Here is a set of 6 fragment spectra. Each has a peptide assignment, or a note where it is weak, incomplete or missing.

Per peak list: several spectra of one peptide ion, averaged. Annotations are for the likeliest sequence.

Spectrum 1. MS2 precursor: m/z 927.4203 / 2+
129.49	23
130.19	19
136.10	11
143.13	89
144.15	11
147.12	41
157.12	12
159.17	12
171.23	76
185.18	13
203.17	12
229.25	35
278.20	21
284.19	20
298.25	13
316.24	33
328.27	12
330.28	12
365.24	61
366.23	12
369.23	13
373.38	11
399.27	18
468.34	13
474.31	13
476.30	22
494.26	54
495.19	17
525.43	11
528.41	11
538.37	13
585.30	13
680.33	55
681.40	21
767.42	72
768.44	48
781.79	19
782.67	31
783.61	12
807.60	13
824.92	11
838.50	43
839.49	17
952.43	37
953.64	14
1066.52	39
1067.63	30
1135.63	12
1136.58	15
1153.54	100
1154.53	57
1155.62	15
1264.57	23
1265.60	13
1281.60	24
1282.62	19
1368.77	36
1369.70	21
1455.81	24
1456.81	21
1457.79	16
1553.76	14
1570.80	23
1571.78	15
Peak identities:
m/z 147.12: y1 +K
m/z 278.20: y2 +M
m/z 365.24: y3 +S
m/z 494.26: y4 +E
m/z 680.33: y5 +W
m/z 767.42: y6 +S
m/z 838.50: y7 +A
m/z 952.43: y8 +N
m/z 1066.52: y9 +N
m/z 1153.54: y10 +S
m/z 1281.60: y11 +Q
m/z 1368.77: y12 +S
m/z 1455.81: y13 +S
m/z 1570.80: y14 +D
m/z 171.23: b2 +AV
m/z 284.19: b3 +L
m/z 399.27: b4 +D
m/z 130.19: y1-NH3
m/z 476.30: y4-H2O
m/z 1135.63: y10-H2O
m/z 1136.58: y10-NH3
m/z 1264.57: y11-NH3
m/z 1553.76: y14-NH3
m/z 468.34: b5-H2O
m/z 143.13: a2
m/z 159.17: Imm-W
m/z 366.23: y3 13C
m/z 495.19: y4 13C
m/z 681.40: y5 13C
m/z 839.49: y7 13C
m/z 1067.63: y9 13C
m/z 1154.53: y10 13C
m/z 1265.60: y11-NH3 13C
m/z 1282.62: y11 13C
m/z 1369.70: y12 13C
m/z 1456.81: y13 13C
m/z 1571.78: y14 13C
Proposed peptide: AVLDSSQSNNASWESMK (prob. 0.99)

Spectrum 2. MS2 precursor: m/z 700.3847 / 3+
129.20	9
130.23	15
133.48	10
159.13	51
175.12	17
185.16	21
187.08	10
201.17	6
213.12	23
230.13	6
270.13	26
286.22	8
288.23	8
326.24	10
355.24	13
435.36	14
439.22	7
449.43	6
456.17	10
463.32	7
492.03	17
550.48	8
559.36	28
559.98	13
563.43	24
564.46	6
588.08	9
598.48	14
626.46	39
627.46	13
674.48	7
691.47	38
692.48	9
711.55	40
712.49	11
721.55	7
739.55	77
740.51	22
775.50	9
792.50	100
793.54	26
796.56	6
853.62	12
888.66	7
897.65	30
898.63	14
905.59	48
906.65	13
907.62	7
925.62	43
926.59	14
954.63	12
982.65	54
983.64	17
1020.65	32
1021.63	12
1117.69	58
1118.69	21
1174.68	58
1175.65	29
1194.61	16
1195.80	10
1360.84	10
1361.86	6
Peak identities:
m/z 175.12: y1 +R
m/z 288.23: y2 +L
m/z 435.36: y3 +F
m/z 563.43: y4 +Q
m/z 691.47: y5 +Q
m/z 792.50: y6 +T
m/z 905.59: y7 +I
m/z 1020.65: y8 +D
m/z 1117.69: y9 +P
m/z 559.36: y9++
m/z 1174.68: y10 +G
m/z 588.08: y10++
m/z 1360.84: y11 +W
m/z 286.22: b2 +ER
m/z 626.46: b6
m/z 739.55: b7 +L
m/z 925.62: b8 +W
m/z 463.32: b8++
m/z 982.65: b9 +G
m/z 492.03: b9++
m/z 1194.61: b11 +PD
m/z 674.48: y5-NH3
m/z 775.50: y6-NH3
m/z 888.66: y7-NH3
m/z 550.48: y9-H2O++
m/z 326.24: b3-NH3
m/z 439.22: b4-NH3
m/z 721.55: b7-H2O
m/z 711.55: a7
m/z 897.65: a8 or b16-H2O++
m/z 159.13: Imm-W
m/z 564.46: y4 13C
m/z 627.46: b6 13C
m/z 692.48: y5 13C
m/z 740.51: b7 13C
m/z 793.54: y6 13C
m/z 926.59: b8 13C
m/z 983.64: b9 13C
m/z 1021.63: y8 13C
m/z 1118.69: y9 13C
m/z 1175.65: y10 13C
m/z 1195.80: b11 13C
m/z 1361.86: y11 13C
Proposed peptide: ERGIGLLWGPDITQQFLR (prob. 0.99)

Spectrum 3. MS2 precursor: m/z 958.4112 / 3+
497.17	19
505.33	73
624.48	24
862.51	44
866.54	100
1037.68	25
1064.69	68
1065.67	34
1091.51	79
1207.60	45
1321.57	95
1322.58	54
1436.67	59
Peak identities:
m/z 1091.51: y9
m/z 1321.57: y11 +DD
m/z 1436.67: y12 +D
m/z 497.17: b10++
m/z 1064.69: b11 +A
m/z 1065.67: b11 13C
m/z 1322.58: y11 13C
Proposed peptide: AARPVAEAVQAEEDDDDDDEEVAEER (prob. 0.60)

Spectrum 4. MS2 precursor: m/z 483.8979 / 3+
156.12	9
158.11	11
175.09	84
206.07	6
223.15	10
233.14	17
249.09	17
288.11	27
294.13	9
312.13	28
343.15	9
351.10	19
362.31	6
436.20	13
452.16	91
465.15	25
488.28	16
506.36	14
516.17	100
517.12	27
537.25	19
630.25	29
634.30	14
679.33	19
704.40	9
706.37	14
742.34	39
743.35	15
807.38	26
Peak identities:
m/z 175.09: y1 +R
m/z 312.13: y2 +H
m/z 516.17: y4 +GM(ox)
m/z 742.34: y6 +LL
m/z 436.20: y7++ +E
m/z 288.11: b3 +EAS
m/z 158.11: y1-NH3
m/z 294.13: y2-H2O
m/z 517.12: y4 13C
m/z 743.35: y6 13C
Proposed peptide: EASSGFELLGM(ox)HR (prob. 0.99)

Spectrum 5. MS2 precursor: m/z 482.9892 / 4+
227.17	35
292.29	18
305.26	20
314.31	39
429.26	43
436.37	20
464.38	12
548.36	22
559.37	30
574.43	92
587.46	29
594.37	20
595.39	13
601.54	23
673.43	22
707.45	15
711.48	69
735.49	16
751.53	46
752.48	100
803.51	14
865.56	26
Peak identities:
m/z 574.43: y5
m/z 711.48: y6 +H
m/z 314.31: y8+++ +DL
m/z 227.17: b2 +EP
m/z 594.37: b5 +HTE
m/z 673.43: b6-H2O
Proposed peptide: EPHTEPEVADLHGQLEK (prob. 0.90)

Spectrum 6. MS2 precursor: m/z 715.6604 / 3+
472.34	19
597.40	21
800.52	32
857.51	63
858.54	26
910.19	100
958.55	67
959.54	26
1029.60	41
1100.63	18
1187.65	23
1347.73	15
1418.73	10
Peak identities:
m/z 800.52: y7
m/z 857.51: y8 +G
m/z 958.55: y9 +T
m/z 1029.60: y10 +A
m/z 1100.63: y11 +A
m/z 1347.73: y13 +C(cam)S
m/z 1418.73: y14 +A
m/z 910.19: y18++
m/z 1187.65: y12 or b13
m/z 858.54: y8 13C
m/z 959.54: y9 13C
Proposed peptide: AGPTPSSEAC(cam)SAATGGFPNHTK (prob. 0.90)

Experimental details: Species sampled: Zea mays. The peptide ions were fragmented by HCD. MS2 resolution: low (0.5 m/z tolerance).